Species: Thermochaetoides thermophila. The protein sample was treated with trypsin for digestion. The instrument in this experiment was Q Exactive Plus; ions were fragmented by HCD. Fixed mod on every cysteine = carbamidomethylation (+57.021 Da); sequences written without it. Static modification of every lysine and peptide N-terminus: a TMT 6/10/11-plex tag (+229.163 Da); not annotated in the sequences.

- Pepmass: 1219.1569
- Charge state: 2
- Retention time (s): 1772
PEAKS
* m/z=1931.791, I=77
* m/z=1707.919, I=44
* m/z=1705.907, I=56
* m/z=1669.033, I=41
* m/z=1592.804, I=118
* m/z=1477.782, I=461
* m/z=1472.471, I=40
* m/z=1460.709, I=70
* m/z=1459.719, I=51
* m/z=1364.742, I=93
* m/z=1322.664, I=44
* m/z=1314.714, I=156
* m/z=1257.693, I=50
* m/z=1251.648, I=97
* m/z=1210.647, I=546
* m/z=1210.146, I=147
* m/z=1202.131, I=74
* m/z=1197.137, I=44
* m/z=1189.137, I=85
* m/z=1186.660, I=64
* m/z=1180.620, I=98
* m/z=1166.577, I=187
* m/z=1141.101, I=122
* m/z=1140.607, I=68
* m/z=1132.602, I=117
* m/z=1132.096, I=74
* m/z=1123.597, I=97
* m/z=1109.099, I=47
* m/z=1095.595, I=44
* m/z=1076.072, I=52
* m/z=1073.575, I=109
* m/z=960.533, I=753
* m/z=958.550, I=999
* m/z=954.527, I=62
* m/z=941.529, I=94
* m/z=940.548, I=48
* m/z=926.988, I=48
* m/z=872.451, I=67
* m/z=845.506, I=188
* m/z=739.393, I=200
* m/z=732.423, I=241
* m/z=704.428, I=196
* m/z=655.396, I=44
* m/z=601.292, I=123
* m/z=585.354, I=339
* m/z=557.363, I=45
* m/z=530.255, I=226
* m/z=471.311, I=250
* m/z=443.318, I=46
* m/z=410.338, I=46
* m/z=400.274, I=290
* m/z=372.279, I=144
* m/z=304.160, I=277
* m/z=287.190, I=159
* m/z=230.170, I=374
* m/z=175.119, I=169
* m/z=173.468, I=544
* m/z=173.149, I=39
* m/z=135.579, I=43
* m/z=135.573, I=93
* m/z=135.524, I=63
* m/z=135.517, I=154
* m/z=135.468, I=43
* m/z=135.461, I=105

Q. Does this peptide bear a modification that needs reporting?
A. Nope.

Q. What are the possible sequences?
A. GLANFLDYGAIDKAPEER
P(correct): 99%

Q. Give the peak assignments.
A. {"y1": 175.119, "y2": 304.160, "y4": 530.255, "y5": 601.292, "y6": 958.550, "y7": 1073.575, "y8": 1186.660, "y9": 1257.693, "y10": 1314.714, "y11": 1477.782, "y11²⁺": 739.393, "y12": 1592.804, "y13": 1705.907, "y14²⁺": 926.988, "y17²⁺": 1076.072, "b1": 287.190, "b2": 400.274, "b3": 471.311, "b4": 585.354, "b5": 732.423, "b6": 845.506, "b7": 960.533, "b8": 1123.597, "b9": 1180.620, "b10": 1251.648, "b11": 1364.742, "b14²⁺": 954.527, "b17²⁺": 1132.096, "y6-H2O": 940.548, "y6-NH3": 941.529, "a2": 372.279, "a3": 443.318, "a4": 557.363, "a5": 704.428, "a8": 1095.595, "precursor-H2O²⁺": 1210.146, "precursor-NH3²⁺": 1210.647, "int(KAPE)": 655.396, "cleaved tag": 230.170, "b17²⁺ M+1": 1132.602}

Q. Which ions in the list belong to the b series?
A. b1, b2, b3, b4, b5, b6, b7, b8, b9, b10, b11, b14 and b17.

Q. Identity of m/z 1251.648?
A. Ion: b10. m/z: 1251.648. Corresponds to the first 10 residues (GLANFLDYGA), charge 1+.

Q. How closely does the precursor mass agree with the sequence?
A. Error -2.6 ppm vs. calculated m/z 1219.1600.